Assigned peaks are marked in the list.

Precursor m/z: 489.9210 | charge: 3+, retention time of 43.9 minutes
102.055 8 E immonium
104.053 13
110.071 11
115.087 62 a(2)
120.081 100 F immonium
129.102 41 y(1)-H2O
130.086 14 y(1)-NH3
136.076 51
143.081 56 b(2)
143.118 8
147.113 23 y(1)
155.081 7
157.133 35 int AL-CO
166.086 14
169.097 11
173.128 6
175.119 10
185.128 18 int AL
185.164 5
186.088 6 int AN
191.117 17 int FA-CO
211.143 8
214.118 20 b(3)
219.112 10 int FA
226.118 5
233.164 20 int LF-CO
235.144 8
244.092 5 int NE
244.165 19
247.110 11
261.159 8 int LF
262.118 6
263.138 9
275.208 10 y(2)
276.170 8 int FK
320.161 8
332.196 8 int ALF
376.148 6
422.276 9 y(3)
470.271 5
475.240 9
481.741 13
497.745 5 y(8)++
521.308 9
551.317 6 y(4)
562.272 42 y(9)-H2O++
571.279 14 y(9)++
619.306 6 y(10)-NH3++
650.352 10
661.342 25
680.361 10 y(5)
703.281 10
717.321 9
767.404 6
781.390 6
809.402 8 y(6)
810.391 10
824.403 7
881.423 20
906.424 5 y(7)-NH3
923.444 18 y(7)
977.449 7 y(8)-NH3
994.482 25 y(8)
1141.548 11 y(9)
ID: AAALFANEEEFKK
Reliability: firm, 99%
Modifications: none | Precursor mass error: +0.4 ppm | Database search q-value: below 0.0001 | Protein's organism: Drosophila melanogaster | Measured neutral mass: 1466.741 Da

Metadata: The sample material stems from Drosophila melanogaster. The protein sample was treated with trypsin for digestion. MS/MS on Q Exactive, fragmentation by HCD.